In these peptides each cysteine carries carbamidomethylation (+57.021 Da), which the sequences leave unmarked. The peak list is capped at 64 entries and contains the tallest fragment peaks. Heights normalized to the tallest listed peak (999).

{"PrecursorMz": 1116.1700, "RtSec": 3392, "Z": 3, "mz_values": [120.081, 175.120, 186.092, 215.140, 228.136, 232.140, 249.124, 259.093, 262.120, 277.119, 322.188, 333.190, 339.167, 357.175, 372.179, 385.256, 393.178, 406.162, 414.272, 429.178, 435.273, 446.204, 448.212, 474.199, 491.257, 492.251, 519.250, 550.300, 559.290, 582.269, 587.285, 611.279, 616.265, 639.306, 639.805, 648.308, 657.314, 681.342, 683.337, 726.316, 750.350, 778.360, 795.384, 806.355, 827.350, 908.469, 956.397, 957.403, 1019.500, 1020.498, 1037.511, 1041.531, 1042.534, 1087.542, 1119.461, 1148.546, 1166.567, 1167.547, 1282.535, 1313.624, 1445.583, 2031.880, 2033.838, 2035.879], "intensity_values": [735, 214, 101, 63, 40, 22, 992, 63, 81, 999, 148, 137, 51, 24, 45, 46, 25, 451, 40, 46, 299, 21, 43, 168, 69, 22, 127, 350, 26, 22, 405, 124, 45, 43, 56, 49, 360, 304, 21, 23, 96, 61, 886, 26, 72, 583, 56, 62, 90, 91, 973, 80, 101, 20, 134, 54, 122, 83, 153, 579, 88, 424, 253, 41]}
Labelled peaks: 120.081: imm F, 175.120: y1, 215.140: internal TL, 228.136: internal LN, 249.124: internal FE-CO, 259.093: internal EE, 277.119: internal FE, 322.188: y2, 339.167: internal ELN-H2O, 357.175: internal ELN, 372.179: internal EEL, 406.162: internal FEE, 435.273: y3, 519.250: internal FEEL, 550.300: y4, 648.308: y10-H2O^2, 657.314: y10^2, 681.342: y5, 778.360: y6-NH3, 795.384: y6, 908.469: y7, 1019.500: y8-H2O, 1020.498: y8-H2O+i, 1037.511: y8, 1148.546: y9-H2O, 1313.624: y10
Proposed peptide: [Carbamyl]-ESFYEGEDFSETLTRAKFEELNMDLFR - 0.90
Calculated monoisotopic mass: 3345.5136 Da; Bonds covered: 9 of 26; Protein match: Endoplasmic reticulum chaperone BiP (HSPA5, P11021); Location: 310-336; Species: Homo sapiens; Observed mass: 3345.488 Da

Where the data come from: The sample comes from Homo sapiens. The data were collected using HCD fragmentation.